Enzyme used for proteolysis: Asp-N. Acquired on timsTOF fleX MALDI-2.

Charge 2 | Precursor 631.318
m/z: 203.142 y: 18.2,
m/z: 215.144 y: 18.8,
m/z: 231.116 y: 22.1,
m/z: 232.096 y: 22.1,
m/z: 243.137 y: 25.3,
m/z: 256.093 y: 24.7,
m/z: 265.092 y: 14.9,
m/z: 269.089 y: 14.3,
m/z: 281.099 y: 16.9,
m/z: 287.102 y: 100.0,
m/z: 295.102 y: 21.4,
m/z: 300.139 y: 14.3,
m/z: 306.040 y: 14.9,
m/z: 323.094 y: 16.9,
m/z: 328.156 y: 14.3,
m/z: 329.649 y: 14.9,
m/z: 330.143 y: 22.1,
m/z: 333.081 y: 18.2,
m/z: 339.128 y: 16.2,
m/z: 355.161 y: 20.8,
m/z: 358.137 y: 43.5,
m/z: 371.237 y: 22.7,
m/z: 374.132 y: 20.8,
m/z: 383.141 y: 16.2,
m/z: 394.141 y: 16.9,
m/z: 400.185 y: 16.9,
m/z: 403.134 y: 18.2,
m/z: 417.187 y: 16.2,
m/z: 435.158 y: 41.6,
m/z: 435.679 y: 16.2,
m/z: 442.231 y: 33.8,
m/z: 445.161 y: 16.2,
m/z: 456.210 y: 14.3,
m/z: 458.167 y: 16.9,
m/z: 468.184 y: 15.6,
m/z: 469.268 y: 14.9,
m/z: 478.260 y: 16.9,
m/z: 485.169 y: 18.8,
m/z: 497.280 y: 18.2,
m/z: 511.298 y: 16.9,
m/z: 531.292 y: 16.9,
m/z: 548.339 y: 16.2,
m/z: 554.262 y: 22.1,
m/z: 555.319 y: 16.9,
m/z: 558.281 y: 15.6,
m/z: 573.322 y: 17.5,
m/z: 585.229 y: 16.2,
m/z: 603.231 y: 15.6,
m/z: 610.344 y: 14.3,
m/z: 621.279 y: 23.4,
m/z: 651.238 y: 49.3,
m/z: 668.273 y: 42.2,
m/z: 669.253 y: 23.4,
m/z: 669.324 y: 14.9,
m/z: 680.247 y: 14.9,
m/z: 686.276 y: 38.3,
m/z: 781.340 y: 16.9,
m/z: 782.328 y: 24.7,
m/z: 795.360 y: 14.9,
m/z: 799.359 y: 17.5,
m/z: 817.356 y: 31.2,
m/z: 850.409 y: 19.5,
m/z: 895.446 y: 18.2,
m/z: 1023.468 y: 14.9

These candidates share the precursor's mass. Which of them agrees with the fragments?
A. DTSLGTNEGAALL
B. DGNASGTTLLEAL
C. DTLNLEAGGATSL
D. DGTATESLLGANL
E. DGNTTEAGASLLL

(B)
How many b and y ions does each candidate match? 1 for A, 6 for B, 0 for C, 0 for D and 1 for E.

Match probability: 99%
Peak identities: 287.102 is b3 | 358.137 is b4 | 686.276 is b8-H2O | 817.356 is b9 | 330.143 is a4 | 485.169 is b6-NH3 | 203.142 is y2 | 799.359 is b9-H2O | 445.161 is b5 | 585.229 is b7-H2O | 603.231 is b7 | 269.089 is b3-H2O